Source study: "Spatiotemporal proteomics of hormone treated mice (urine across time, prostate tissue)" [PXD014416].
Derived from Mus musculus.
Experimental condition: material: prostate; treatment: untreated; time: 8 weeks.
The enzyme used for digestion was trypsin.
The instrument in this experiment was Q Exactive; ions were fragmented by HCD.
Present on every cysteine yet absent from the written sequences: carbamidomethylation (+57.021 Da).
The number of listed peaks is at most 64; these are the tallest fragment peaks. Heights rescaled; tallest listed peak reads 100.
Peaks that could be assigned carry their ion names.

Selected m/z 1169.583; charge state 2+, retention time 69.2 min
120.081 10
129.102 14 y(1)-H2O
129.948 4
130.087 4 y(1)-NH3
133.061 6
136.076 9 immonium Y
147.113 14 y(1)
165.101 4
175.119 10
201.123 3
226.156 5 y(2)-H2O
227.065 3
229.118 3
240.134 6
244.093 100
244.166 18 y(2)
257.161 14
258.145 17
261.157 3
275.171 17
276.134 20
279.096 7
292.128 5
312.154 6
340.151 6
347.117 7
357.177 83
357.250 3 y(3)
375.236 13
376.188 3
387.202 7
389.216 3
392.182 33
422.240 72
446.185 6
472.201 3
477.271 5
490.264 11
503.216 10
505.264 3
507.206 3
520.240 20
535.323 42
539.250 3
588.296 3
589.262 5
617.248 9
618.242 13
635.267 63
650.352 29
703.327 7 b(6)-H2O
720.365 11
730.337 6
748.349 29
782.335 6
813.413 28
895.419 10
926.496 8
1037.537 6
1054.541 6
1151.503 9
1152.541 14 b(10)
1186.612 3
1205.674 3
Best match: LGYQMQTSDKPLSCQMLLPK 0.60; alternatively other 0.40